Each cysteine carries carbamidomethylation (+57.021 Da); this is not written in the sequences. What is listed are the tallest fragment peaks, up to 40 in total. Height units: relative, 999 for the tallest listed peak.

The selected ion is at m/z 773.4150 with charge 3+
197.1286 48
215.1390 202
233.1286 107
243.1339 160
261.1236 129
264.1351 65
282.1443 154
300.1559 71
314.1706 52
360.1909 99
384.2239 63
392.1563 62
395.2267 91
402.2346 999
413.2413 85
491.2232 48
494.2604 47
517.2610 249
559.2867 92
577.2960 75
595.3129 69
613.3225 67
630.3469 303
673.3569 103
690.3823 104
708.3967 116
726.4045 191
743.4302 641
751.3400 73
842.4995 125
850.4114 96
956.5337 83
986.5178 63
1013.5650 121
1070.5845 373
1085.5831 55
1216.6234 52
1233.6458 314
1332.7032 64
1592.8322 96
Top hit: ELAPTTLPYVYGGNVLIDPSAK (firm, 99%)
Mods: none
Formula: C107H168N24O33
Mass error: +1.1 ppm
Share of listed intensity explained: 87%
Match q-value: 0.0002
From protein: Mannose-1-phosphate guanyltransferase (SMACR_07928, A0A8S8ZBS7)
Position in protein: 244-265
Organism: Sordaria macrospora
Measured neutral mass: 2317.223 Da
Labelled peaks:
mz,ion
402.2346,y4
517.2610,y5
630.3469,y6
743.4302,y7
842.4995,y8
956.5337,y9
1013.5650,y10
1070.5845,y11
1233.6458,y12
1592.8322,y15
243.1339,b2
314.1706,b3
613.3225,b6
726.4045,b7
986.5178,b9
1085.5831,b10
384.2239,y4-H2O
413.2413,y8-NH3^2
1216.6234,y12-NH3
494.2604,b5-H2O
595.3129,b6-H2O
708.3967,b7-H2O
215.1390,a2
233.1286,PY-CO internal
261.1236,PY internal
282.1443,PTT-H2O internal
300.1559,PTT internal
360.1909,PYV internal
392.1563,YGGN internal
673.3569,PTTLPY internal

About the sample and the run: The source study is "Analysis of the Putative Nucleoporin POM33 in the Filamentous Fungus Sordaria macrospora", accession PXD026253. The sample originates from Sordaria macrospora. Recorded for this sample: material: mycelium; medium: biomalt maize medium (BMM), liquid; time: 3 days growth; extract: anti-TagRFP-T pulldown, in-gel tryptic digest. Proteins were proteolysed with trypsin. Which instrument? Q Exactive HF. The software merged each recognised isotope cluster into one peak at charge 1.